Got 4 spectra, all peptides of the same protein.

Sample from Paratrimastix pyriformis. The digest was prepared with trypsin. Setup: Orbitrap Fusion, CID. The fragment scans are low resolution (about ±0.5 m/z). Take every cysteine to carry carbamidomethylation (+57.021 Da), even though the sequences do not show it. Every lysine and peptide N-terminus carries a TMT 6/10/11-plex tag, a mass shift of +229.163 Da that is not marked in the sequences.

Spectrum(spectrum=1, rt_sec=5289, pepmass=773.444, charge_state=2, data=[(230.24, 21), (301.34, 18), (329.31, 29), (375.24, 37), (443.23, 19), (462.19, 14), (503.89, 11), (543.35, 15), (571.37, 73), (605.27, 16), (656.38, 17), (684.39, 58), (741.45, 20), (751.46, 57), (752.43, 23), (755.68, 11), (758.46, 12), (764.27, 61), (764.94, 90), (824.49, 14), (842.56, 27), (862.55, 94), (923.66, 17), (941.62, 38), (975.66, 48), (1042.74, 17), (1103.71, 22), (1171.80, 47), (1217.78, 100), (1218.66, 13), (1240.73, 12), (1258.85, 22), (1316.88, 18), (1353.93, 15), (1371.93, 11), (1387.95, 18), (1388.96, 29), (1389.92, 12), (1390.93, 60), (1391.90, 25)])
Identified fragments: 375.24 y3 | 605.27 y5 | 862.55 y8 | 975.66 y9 | 1103.71 y10 | 1217.78 y11 | 329.31 b1 | 443.23 b2 | 571.37 b3 | 684.39 b4 | 741.45 b5 | 842.56 b6 | 941.62 b7 | 1042.74 b8 | 1171.80 b9 | 1258.85 b10 | 1371.93 b11 | 824.49 b6-H2O | 923.66 b7-H2O | 1240.73 b10-H2O | 1353.93 b11-H2O | 301.34 a1 | 543.35 a3 | 656.38 a4 | 764.27 precursor-H2O++ | 1218.66 y11 13C
Candidates, best first:
  VNQIGTVTESIR	99%

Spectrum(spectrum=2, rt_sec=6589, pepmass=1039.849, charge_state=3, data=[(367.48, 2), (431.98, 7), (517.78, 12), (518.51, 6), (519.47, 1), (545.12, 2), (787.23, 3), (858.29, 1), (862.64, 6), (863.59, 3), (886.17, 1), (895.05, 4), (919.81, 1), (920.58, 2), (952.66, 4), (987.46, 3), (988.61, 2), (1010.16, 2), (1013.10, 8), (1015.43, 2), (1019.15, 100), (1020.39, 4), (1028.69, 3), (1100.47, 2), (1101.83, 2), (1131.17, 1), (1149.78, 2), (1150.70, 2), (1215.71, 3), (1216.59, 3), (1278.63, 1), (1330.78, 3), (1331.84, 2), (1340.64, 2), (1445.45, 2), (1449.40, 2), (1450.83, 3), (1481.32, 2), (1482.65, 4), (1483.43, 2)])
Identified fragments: 862.64 y3 | 431.98 y3++ | 517.78 y5++ | 987.46 b7 | 1215.71 b9 | 1330.78 b10 | 863.59 y3 13C | 1331.84 b10 13C
Candidates, best first:
  SVENQAELDDFM(+15.99)CALDGDEKK	99%

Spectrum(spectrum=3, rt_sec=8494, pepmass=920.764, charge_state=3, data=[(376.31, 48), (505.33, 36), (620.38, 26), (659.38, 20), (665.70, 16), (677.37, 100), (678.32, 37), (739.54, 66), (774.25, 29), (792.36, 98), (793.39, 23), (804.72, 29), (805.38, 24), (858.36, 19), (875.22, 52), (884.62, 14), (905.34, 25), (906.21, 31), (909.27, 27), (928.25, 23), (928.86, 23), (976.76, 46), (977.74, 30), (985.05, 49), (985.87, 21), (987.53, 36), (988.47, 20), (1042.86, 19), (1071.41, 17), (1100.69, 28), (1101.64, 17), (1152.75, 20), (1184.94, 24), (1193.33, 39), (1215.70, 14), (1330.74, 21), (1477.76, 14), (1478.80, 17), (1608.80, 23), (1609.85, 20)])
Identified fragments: 376.31 y1 | 505.33 y2 | 620.38 y3 | 677.37 y4 | 792.36 y5 | 659.38 b4 | 858.36 b6 | 1100.69 b8 | 1215.70 b9 | 1330.74 b10 | 665.70 b10++ | 1477.76 b11 | 739.54 b11++ | 928.25 b14++ | 985.05 b15++ | 1071.41 b17++ | 1193.33 b19++ | 987.53 b7 or y15++ | 678.32 y4 13C | 793.39 y5 13C | 1101.64 b8 13C
Candidates, best first:
  SVENQAELDDFM(+15.99)CALDGDEK	99%

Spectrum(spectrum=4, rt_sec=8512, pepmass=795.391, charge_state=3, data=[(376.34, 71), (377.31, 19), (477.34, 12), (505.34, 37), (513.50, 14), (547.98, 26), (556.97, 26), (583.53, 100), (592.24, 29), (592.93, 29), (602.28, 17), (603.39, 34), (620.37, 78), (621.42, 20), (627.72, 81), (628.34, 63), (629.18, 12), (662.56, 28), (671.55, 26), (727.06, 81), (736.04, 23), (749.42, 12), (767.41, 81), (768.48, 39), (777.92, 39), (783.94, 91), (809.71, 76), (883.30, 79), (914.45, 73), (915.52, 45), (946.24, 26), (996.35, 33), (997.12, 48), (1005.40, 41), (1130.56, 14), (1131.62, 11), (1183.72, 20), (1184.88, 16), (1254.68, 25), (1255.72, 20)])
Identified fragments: 376.34 y1 | 505.34 y2 | 620.37 y3 | 767.41 y4 | 914.45 y5 | 1130.56 y7 | 603.39 b3 | 1183.72 b8 | 627.72 b9++ | 736.04 b11++ | 809.71 b12++ | 883.30 b13++ | 1005.40 b15++ | 602.28 y3-H2O | 749.42 y4-H2O | 583.53 b8-H2O++ | 662.56 b10-H2O++ | 727.06 b11-H2O++ | 513.50 b6++ or y6-H2O++ | 556.97 b7++ or y7-H2O++ | 592.24 b8++ or y8-H2O++ | 671.55 b10++ or y10-H2O++ | 1254.68 b9 or y9-H2O | 377.31 y1 13C | 621.42 y3 13C | 768.48 y4 13C | 915.52 y5 13C | 1131.62 y7 13C | 1184.88 b8 13C
Candidates, best first:
  IFICM(+15.99)DSAASEFFDEK	99%

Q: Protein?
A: phosphopyruvate hydratase (PAPYR_1396, A0SNX4).

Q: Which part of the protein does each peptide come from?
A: SVENQAELDDFMCALDGDEK (82-101), SVENQAELDDFMCALDGDEKK (82-102), IFICMDSAASEFFDEK (239-254), VNQIGTVTESIR (348-359).

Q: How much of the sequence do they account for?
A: The coverage comes to 49 of 440 residues, or 11%.